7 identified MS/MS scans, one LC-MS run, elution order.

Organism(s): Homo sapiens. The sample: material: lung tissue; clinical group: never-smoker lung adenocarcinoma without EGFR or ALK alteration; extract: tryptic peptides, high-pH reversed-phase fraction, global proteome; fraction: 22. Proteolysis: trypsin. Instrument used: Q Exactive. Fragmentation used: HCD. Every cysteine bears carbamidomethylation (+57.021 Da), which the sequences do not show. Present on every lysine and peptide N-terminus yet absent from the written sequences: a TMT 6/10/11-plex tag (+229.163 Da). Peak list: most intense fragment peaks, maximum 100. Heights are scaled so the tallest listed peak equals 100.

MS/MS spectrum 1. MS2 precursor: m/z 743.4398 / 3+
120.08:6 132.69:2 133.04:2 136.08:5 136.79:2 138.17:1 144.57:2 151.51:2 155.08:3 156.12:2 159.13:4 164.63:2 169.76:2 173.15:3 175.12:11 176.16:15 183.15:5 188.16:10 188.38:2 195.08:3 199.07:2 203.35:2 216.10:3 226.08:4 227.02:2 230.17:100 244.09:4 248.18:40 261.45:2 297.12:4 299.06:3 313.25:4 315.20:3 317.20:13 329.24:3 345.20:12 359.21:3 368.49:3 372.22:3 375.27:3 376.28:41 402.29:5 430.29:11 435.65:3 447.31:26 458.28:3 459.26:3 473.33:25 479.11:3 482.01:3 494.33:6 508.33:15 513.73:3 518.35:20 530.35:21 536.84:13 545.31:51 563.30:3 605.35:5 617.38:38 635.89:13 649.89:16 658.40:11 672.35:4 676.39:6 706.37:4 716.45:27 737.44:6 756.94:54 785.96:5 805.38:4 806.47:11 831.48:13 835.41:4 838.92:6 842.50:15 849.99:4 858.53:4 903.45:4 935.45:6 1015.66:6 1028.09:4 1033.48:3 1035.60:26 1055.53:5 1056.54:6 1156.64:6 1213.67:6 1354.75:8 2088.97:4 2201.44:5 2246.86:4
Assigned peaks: 376.28: y1 | 473.33: y2 | 530.35: y3 | 617.38: y4 | 716.45: y5 | 831.48: y6 | 1156.64: y9 | 1213.67: y10 | 785.96: y11++ | 842.50: y12++ | 317.20: b1 | 430.29: b2 | 545.31: b3 | 658.40: b4 | 1015.66: b5 | 508.33: b5++ | 536.84: b6++ | 649.89: b8++ | 756.94: b10++ | 806.47: b11++ | 849.99: b12++ | 402.29: a2 | 737.44: prec-H2O+++ | 155.08: int(GP) | 230.17: intact tag
Proposed peptides:
* SLDIKGPEVDVSGPK [confident, 99%]
Theoretical neutral mass: 2227.3032 Da
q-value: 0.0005
Termini: one end was not made by the enzyme
Residues whose order the peaks leave open: P7-E8

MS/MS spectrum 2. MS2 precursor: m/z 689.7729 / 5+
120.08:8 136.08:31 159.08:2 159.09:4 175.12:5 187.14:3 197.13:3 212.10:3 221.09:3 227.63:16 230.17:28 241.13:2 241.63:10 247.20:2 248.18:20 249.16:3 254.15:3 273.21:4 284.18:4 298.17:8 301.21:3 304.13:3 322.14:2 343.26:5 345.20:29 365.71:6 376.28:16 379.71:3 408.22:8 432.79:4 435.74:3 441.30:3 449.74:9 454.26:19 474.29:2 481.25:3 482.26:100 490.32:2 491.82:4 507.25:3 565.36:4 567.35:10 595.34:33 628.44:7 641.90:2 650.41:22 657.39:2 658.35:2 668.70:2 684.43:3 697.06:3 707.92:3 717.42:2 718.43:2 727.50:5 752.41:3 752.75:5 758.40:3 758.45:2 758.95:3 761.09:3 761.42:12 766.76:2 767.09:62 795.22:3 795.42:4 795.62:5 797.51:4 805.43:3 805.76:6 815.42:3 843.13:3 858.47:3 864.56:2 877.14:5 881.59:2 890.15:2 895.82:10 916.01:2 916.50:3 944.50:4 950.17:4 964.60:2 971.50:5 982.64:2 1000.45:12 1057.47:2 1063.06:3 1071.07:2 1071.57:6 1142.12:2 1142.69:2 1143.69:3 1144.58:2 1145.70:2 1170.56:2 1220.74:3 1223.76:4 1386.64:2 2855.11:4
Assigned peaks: 376.28: y1 | 881.59: y5 | 441.30: y5++ | 982.64: y6 | 491.82: y6++ | 565.36: y7++ | 650.41: y9++ | 707.92: y10++ | 758.45: y11++ | 916.01: y13++ | 767.09: y17+++ | 805.43: y18+++ | 843.13: y19+++ | 895.82: y21+++ | 950.17: y22+++ | 345.20: b1 | 482.26: b2 | 241.63: b2++ | 595.34: b3 | 298.17: b3++ | 758.40: b4 | 379.71: b4++ | 815.42: b5 | 408.22: b5++ | 1144.58: b8 | 628.44: y3-NH3 | 727.50: y4-NH3 | 864.56: y5-NH3 | 432.79: y5-NH3++ | 641.90: y9-NH3++ | 449.74: b6-H2O++ | 454.26: a2 | 567.35: a3 | 159.08: int(GT) | 212.10: int(PN) | 221.09: int(YG) | 304.13: int(YGT-H2O) | 322.14: int(YGT) | 120.08: immonium F | 136.08: immonium Y | 159.09: immonium W | 230.17: intact tag | 758.95: y11++ 13C | 805.76: y18+++ 13C | 916.50: y13++ 13C
Proposed peptides:
* DHLYGTLDPNTREWTDGLFTHVLRK picked at isotope +2 [confident, 98%]
Theoretical neutral mass: 3441.8199 Da
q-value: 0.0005
Residues whose order the peaks leave open: P9-R12, E13-W14, G17-L18, H21-R24

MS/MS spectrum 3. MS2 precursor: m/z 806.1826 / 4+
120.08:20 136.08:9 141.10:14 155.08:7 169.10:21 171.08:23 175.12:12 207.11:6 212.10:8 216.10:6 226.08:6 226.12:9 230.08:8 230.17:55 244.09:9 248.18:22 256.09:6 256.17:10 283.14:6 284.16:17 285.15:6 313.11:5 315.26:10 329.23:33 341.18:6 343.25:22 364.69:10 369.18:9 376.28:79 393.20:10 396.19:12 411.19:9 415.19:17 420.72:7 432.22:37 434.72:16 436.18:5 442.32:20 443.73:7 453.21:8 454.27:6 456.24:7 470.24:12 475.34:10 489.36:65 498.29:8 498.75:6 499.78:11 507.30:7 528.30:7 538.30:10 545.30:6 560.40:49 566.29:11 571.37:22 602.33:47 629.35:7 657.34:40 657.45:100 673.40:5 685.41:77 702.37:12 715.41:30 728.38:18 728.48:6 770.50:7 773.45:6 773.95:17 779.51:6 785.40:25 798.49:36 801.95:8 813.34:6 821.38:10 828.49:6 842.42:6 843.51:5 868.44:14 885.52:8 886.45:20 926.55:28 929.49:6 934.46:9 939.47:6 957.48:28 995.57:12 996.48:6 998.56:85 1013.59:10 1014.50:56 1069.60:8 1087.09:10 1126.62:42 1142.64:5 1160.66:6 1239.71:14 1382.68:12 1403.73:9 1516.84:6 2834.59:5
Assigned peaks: 376.28: y1 | 489.36: y2 | 560.40: y3 | 657.45: y4 | 329.23: y4++ | 728.48: y5 | 843.51: y6 | 343.25: b1 | 442.32: b2 | 571.37: b3 | 685.41: b4 | 798.49: b5 | 926.55: b6 | 1013.59: b7 | 1160.66: b8 | 1403.73: b10 | 995.57: b7-H2O | 1142.64: b8-H2O | 315.26: a1 | 770.50: a5 | 230.08: int(GDG) | 456.24: int(VENL) | 120.08: immonium F | 230.17: intact tag
Proposed peptides:
* IVENLQSFNEITAM[+15.9949]TGDGVNDAPALK [fairly confident, 90%]
Theoretical neutral mass: 3220.6691 Da
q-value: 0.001
Residues whose order the peaks leave open: N9-E10, I11-N20

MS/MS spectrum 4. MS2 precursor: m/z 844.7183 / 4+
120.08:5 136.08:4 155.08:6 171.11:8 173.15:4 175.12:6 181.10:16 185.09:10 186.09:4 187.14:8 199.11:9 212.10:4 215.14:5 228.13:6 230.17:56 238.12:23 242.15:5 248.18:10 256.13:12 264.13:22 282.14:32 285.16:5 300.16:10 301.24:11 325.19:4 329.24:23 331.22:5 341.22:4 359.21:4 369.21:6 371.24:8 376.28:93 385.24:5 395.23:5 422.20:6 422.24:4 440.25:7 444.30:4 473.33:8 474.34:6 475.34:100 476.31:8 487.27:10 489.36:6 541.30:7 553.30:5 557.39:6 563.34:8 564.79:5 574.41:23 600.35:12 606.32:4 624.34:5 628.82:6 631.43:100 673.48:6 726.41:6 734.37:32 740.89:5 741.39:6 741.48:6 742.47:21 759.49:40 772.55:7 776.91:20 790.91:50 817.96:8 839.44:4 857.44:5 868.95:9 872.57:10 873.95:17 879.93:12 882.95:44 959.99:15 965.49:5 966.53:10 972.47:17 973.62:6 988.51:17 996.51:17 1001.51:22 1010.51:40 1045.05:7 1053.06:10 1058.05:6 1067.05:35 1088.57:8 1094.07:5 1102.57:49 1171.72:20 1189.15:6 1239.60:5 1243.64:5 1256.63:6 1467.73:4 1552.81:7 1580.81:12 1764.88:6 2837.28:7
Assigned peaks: 376.28: y1 | 475.34: y2 | 574.41: y3 | 631.43: y4 | 759.49: y5 | 872.57: y6 | 973.62: y7 | 1171.72: y9 | 329.24: b1 | 476.31: b2 | 563.34: b3 | 726.41: b4 | 857.44: b5 | 972.47: b6 | 564.79: b7++ | 1256.63: b8 | 628.82: b8++ | 1467.73: b10 | 734.37: b10++ | 1580.81: b11 | 790.91: b11++ | 839.44: b12++ | 1764.88: b13 | 882.95: b13++ | 959.99: b15++ | 1010.51: b16++ | 1067.05: b17++ | 1102.57: b18++ | 557.39: y3-NH3 | 742.47: y5-NH3 | 1239.60: b8-NH3 | 873.95: b13-H2O++ | 1001.51: b16-H2O++ | 1058.05: b17-H2O++ | 1243.64: b21-NH3++ | 301.24: a1 | 1552.81: a11 | 155.08: int(PG) | 171.11: int(PT-CO) | 181.10: int(PT-H2O) | 185.09: int(PS) | 186.09: int(QG) | 187.14: int(TL-CO) | 199.11: int(PT) | 212.10: int(PN) | 215.14: int(TL) | 228.13: int(NL) | 238.12: int(PGT-H2O) | 242.15: int(LQ) | 256.13: int(PGT) | 264.13: int(PSP-H2O) | 282.14: int(PSP) | 285.16: int(QGV) | 300.16: int(PTT) | 325.19: int(PNL) | 369.21: int(PGTL) | 395.23: int(LPSP) | 422.24: int(PNLP) | 440.25: int(PGTLA) | 541.30: int(PTTLQ) | 553.30: int(PSPGTL) | 606.32: int(PNLPSP) | 120.08: immonium F | 136.08: immonium Y | 230.17: intact tag
Proposed peptides:
* VFSYMDRQPNLPSPGTLAPTTLQGVVK picked at isotope +1 [confident, 99%]
Theoretical neutral mass: 3373.8474 Da
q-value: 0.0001
Residues whose order the peaks leave open: P9-N10, P14-G15, P19-T20

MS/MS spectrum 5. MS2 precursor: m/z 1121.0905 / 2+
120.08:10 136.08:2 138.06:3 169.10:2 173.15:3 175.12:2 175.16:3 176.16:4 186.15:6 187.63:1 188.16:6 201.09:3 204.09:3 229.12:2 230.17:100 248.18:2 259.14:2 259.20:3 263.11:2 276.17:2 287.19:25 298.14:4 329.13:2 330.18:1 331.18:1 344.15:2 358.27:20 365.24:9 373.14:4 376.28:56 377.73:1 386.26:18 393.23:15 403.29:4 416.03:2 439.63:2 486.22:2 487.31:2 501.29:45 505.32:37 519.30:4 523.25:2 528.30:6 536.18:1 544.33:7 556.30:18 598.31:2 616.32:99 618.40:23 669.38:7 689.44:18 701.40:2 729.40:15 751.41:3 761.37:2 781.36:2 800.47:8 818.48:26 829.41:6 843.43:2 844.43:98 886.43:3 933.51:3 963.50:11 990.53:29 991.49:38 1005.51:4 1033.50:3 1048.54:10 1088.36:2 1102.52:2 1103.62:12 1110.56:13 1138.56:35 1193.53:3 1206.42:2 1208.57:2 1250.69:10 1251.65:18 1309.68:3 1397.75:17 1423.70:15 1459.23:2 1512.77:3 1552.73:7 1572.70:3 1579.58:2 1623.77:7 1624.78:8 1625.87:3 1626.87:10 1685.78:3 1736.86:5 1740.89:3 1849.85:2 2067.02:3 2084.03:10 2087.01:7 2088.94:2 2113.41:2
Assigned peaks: 376.28: y1 | 505.32: y2 | 618.40: y3 | 689.44: y4 | 818.48: y5 | 933.51: y6 | 990.53: y7 | 1103.62: y8 | 1250.69: y9 | 1397.75: y10 | 1512.77: y11 | 1625.87: y12 | 1740.89: y13 | 287.19: b1 | 386.26: b2 | 501.29: b3 | 616.32: b4 | 729.40: b5 | 844.43: b6 | 991.49: b7 | 1138.56: b8 | 1251.65: b9 | 1423.70: b11 | 1552.73: b12 | 1623.77: b13 | 1736.86: b14 | 487.31: y2-H2O | 800.47: y5-H2O | 598.31: b4-H2O | 259.20: a1 | 358.27: a2 | 701.40: a5 | 963.50: a7 | 1110.56: a8 | 201.09: int(EA) | 229.12: int(DL) | 263.11: int(DF) | 344.15: int(DDL) | 373.14: int(GDEA) | 523.25: int(LDFF) | 120.08: immonium F | 230.17: intact tag | 1624.78: b13 13C
Proposed peptides:
* GVDDLDFFIGDEAIEK [confident, 99%]
Theoretical neutral mass: 2240.1618 Da
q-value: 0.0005
Residues whose order the peaks leave open: none

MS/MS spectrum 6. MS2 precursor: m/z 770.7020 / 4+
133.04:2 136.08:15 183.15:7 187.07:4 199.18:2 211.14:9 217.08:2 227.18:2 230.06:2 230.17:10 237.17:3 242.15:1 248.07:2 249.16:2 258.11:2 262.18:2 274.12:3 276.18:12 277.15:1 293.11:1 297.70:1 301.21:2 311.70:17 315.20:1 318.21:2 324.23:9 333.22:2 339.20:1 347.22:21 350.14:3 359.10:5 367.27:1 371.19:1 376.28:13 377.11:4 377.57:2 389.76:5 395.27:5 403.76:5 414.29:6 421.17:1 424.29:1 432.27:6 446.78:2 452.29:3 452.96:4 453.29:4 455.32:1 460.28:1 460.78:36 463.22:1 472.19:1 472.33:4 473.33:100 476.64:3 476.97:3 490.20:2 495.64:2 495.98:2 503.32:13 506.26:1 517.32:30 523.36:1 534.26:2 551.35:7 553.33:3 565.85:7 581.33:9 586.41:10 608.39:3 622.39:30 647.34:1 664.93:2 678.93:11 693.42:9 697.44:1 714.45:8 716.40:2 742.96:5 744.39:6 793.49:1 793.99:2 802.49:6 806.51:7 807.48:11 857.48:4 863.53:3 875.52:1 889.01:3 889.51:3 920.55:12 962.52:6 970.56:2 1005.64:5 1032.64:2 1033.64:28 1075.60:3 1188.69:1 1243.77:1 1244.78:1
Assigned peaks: 376.28: y1 | 473.33: y2 | 237.17: y2++ | 586.41: y3 | 802.49: y5 | 962.52: y6 | 1075.60: y7 | 1188.69: y8 | 301.21: b1 | 414.29: b2 | 551.35: b3 | 276.18: b3++ | 622.39: b4 | 311.70: b4++ | 693.42: b5 | 347.22: b5++ | 806.51: b6 | 403.76: b6++ | 863.53: b7 | 432.27: b7++ | 920.55: b8 | 460.78: b8++ | 1033.64: b9 | 517.32: b9++ | 565.85: b10++ | 1243.77: b11 | 678.93: b12++ | 714.45: b13++ | 742.96: b14++ | 807.48: b15++ | 889.01: b16++ | 455.32: y2-H2O | 697.44: y4-H2O | 523.36: a3 | 1005.64: a9 | 183.15: int(IP-CO) | 187.07: int(GE) | 199.18: int(LL-CO) | 211.14: int(IP) | 217.08: int(SE) | 227.18: int(LL) | 230.06: int(CS-H2O) | 242.15: int(AIG) | 248.07: int(CS) | 249.16: int(YI-CO) | 258.11: int(AGE) | 274.12: int(LC) | 277.15: int(YI) | 293.11: int(EY) | 324.23: int(IPL) | 350.14: int(GEY) | 359.10: int(CSE-H2O) | 371.19: int(LAGE) | 377.11: int(CSE) | 395.27: int(PLLA) | 421.17: int(AGEY) | 452.29: int(PLLAG) | 463.22: int(GEYI) | 490.20: int(LCSE) | 503.32: int(YIIL) | 581.33: int(PLLAGE) | 133.04: immonium C(cam) | 136.08: immonium Y | 230.17: intact tag | 889.51: b16++ 13C | 1244.78: b11 13C
Proposed peptides:
* ALHAAIGGIPLLAGEYIILCSEIPK picked at isotope +2 [confident, 99%]
Theoretical neutral mass: 3076.7764 Da
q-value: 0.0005
Residues whose order the peaks leave open: S21-E22

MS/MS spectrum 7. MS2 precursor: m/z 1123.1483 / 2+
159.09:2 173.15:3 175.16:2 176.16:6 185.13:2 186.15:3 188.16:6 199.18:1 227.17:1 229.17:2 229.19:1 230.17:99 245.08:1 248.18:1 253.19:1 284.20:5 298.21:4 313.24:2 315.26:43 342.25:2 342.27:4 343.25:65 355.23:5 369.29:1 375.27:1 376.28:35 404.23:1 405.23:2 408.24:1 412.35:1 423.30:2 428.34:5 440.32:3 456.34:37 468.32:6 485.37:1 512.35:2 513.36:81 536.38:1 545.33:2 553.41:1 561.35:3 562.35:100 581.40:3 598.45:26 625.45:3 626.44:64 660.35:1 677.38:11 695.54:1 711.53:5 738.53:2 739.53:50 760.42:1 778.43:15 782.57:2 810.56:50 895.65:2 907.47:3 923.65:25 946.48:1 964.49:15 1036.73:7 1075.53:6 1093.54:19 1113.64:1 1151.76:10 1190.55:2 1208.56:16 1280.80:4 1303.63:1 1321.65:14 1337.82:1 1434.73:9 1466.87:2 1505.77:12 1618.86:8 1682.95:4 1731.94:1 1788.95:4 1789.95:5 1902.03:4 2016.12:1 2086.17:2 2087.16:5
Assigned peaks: 376.28: y1 | 562.35: y2 | 677.38: y3 | 778.43: y4 | 907.47: y5 | 964.49: y6 | 1093.54: y7 | 1208.56: y8 | 1321.65: y9 | 1434.73: y10 | 1505.77: y11 | 1618.86: y12 | 1731.94: y13 | 1788.95: y14 | 1902.03: y15 | 343.25: b1 | 456.34: b2 | 513.36: b3 | 626.44: b4 | 739.53: b5 | 810.56: b6 | 923.65: b7 | 1036.73: b8 | 1151.76: b9 | 1280.80: b10 | 1337.82: b11 | 1466.87: b12 | 1682.95: b14 | 545.33: y2-NH3 | 660.35: y3-NH3 | 760.42: y4-H2O | 946.48: y6-H2O | 1075.53: y7-H2O | 1190.55: y8-H2O | 1303.63: y9-H2O | 315.26: a1 | 428.34: a2 | 485.37: a3 | 598.45: a4 | 711.53: a5 | 782.57: a6 | 895.65: a7 | 1113.64: prec-H2O++ | 185.13: int(LA) | 199.18: int(IL-CO) | 227.17: int(IL) | 245.08: int(DE) | 284.20: int(LGI) | 298.21: int(ILA) | 355.23: int(GILA) | 159.09: immonium W | 230.17: intact tag | 1789.95: y14 13C
Proposed peptides:
* ILGILALIDEGETDWK picked at isotope +1 [confident, 99%]
Theoretical neutral mass: 2243.2819 Da
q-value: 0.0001
Residues whose order the peaks leave open: none